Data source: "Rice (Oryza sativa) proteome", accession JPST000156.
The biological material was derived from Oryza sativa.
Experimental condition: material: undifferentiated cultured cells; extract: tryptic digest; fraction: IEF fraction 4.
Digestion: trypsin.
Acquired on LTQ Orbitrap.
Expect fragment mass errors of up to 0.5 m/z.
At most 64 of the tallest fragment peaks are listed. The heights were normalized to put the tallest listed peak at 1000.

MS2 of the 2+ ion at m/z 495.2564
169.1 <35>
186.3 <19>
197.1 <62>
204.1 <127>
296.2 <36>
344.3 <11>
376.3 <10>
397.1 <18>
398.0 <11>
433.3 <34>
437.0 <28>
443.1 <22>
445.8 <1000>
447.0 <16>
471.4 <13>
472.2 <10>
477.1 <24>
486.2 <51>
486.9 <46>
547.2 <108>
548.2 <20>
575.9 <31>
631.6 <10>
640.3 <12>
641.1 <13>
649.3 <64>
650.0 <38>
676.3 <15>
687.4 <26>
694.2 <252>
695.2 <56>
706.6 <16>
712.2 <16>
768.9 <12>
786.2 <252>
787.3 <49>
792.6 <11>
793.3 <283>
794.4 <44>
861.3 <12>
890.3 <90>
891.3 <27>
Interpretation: VPVFNGGDGK, probability 0.99
Modifications: none
Calculated mass: 988.4978 Da
Error: +0.5 ppm
Share of listed intensity explained: 84%
Backbone bonds with an ion: 6 of 9
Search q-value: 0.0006
Precursor neutral mass: 988.498 Da
Order not fixed by the main ion series: G6-D8, G9-K10
Fragment ions:
169.1 <35> (a2)
186.3 <19> (none)
197.1 <62> (b2)
204.1 <127> (y2)
296.2 <36> (b3)
344.3 <11> (none)
376.3 <10> (none)
397.1 <18> (none)
398.0 <11> (none)
433.3 <34> (y5)
437.0 <28> (none)
443.1 <22> (b4)
445.8 <1000> (y9++)
447.0 <16> (none)
471.4 <13> (none)
472.2 <10> (none)
477.1 <24> (none)
486.2 <51> (parent-H2O++)
486.9 <46> (none)
547.2 <108> (y6)
548.2 <20> (y6 13C)
575.9 <31> (none)
631.6 <10> (none)
640.3 <12> (none)
641.1 <13> (none)
649.3 <64> (none)
650.0 <38> (none)
676.3 <15> (none)
687.4 <26> (none)
694.2 <252> (y7)
695.2 <56> (y7 13C)
706.6 <16> (none)
712.2 <16> (none)
768.9 <12> (none)
786.2 <252> (b8)
787.3 <49> (b8 13C)
792.6 <11> (none)
793.3 <283> (y8)
794.4 <44> (y8 13C)
861.3 <12> (none)
890.3 <90> (y9)
891.3 <27> (y9 13C)